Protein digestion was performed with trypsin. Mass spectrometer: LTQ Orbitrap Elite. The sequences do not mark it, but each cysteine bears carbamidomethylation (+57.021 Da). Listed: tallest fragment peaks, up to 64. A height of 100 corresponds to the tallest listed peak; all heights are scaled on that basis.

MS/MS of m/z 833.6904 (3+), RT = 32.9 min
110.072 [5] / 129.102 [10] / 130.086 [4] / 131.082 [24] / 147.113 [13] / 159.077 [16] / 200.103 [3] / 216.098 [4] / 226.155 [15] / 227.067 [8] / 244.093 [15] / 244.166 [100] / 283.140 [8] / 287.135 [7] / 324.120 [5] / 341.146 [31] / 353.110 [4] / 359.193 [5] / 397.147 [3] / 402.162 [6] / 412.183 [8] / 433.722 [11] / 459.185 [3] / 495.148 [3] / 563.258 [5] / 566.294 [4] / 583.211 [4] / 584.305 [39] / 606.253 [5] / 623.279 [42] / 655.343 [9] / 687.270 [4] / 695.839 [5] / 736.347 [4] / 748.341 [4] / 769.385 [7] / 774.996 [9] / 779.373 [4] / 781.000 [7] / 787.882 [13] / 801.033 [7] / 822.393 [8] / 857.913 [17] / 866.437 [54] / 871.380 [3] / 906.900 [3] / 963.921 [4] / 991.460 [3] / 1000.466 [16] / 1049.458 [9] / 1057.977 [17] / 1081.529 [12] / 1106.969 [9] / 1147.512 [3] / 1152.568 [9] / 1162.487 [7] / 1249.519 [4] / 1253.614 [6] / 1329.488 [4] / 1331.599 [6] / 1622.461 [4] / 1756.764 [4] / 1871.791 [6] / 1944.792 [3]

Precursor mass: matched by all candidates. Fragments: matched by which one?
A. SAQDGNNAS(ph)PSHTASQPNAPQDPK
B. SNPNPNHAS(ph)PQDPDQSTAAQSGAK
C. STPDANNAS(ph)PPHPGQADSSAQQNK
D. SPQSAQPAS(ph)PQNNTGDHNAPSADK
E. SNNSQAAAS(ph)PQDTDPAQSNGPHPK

SAQDGNNAS(ph)PSHTASQPNAPQDPK, choice A. For the b and y ions, the match counts are 23 for A, 1 for B, 2 for C, 1 for D and 2 for E.

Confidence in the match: 99%
Peak annotations: 110.072 H immonium, 129.102 y(1)-H2O, 130.086 y(1)-NH3, 131.082 a(2), 147.113 y(1), 159.077 b(2), 200.103 int. AQ, 216.098 int. SQ, 226.155 y(2)-H2O, 244.093 int. QD, 244.166 y(2), 283.140 int. PNA, 287.135 b(3), 341.146 int. PQD, 359.193 y(3), 402.162 b(4), 412.183 int. APQD, 433.722 y(8)^2+, 459.185 b(5), 566.294 y(5)-H2O, 584.305 y(5), 623.279 int. PNAPQD, 655.343 y(6), 687.270 b(7), 695.839 y(13)^2+, 769.385 y(7), 779.373 y(15)-NH3^2+, 781.000 y(22)^3+, 787.882 y(15)^2+, 801.033 precursor-H3PO4^3+, 822.393 y(16)-H3PO4^2+, 857.913 y(17)-H3PO4^2+, 866.437 y(8), 871.380 y(16)^2+, 906.900 y(17)^2+, 963.921 y(18)^2+, 1000.466 y(20)-H3PO4^2+, 1049.458 y(20)^2+, 1057.977 y(21)-H3PO4^2+, 1081.529 y(10), 1106.969 y(21)^2+, 1152.568 y(11), 1162.487 y(22)-NH3^2+, 1249.519 b(13)-H3PO4, 1253.614 y(12), 1329.488 b(13)-H2O